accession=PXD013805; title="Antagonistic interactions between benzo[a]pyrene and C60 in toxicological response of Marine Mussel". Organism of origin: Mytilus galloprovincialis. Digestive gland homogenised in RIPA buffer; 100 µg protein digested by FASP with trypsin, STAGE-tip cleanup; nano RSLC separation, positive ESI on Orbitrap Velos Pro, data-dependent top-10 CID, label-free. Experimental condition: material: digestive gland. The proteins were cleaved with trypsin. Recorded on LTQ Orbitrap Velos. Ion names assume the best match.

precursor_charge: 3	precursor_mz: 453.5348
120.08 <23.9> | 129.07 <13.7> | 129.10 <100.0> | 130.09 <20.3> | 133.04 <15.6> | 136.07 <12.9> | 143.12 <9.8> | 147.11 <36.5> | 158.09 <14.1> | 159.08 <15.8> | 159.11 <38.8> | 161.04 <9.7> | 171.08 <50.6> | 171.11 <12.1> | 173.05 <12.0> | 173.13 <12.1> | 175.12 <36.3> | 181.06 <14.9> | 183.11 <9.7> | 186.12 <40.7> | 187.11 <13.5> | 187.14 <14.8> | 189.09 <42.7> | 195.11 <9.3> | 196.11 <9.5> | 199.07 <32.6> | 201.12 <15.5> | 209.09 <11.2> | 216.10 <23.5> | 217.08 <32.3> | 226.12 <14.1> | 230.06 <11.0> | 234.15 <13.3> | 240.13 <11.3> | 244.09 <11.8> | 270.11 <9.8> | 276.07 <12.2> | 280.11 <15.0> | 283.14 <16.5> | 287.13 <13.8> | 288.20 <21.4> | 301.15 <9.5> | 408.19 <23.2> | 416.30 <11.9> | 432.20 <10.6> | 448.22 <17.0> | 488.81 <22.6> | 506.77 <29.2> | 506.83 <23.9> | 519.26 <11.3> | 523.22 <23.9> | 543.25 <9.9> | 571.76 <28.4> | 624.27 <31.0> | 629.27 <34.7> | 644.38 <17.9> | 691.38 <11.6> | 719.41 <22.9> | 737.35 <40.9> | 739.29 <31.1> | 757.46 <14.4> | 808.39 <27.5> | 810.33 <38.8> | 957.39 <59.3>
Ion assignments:
y1	147.11
y3	408.19
y4	523.22
y5	624.27
y6	739.29
y7	810.33
y8	957.39
y9++	543.25
y10++	571.76
y11++	629.27
b2	217.08
y1-H2O	129.10
y1-NH3	130.09
b2-H2O	199.07
a2	189.09
int(DGK)	301.15
int(DGKF)	448.22
F immonium	120.08
C(cam) immonium	133.04
Interpretation: TDGKFADTDC[Carbamidomethyl]TK (confident)
Modifications: carbamidomethylation on C10; Chemical formula: C55H87N15O23S; Precursor mass error: +0.4 ppm; Intensity explained: 43%; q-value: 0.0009; Protein: Mannose receptor, C type (MGAL_10B045901, A0A8B6HNG5); Protein's organism: Mytilus galloprovincialis